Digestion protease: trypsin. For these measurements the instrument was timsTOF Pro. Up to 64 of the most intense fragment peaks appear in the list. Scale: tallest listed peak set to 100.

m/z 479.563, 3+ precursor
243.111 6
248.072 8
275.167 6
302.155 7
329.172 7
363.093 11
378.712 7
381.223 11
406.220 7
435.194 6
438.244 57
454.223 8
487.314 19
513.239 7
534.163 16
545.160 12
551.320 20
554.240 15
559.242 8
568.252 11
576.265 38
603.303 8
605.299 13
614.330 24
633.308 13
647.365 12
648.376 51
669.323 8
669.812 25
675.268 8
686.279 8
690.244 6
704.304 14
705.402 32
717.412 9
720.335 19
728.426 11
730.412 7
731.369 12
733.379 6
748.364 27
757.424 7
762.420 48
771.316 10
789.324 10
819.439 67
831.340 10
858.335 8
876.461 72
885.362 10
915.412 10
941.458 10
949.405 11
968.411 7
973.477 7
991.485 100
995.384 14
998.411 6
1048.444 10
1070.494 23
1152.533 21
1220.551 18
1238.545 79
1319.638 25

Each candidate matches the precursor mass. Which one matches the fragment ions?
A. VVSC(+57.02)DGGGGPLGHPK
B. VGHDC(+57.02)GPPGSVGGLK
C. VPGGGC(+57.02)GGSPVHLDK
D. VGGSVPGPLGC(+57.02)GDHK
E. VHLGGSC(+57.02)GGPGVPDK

VVSC(+57.02)DGGGGPLGHPK, candidate A. b and y ion matches: 14 for A, 1 for B, 1 for C, 1 for D and 1 for E.

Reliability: confident, 99%
Fragment ions: y11 (991.485) | y13 (1238.545) | y10 (876.461) | y9 (819.439) | y4 (438.244) | y6 (648.376) | y8 (762.420) | y12^2 (576.265) | y7 (705.402) | y5 (551.320) | y13-H2O (1220.551) | y3 (381.223) | internal SC(+57.02)D (363.093) | b9-H2O (771.316) | b9 (789.324) | b7 (675.268) | y14^2 (669.323) | y11-H2O (973.477)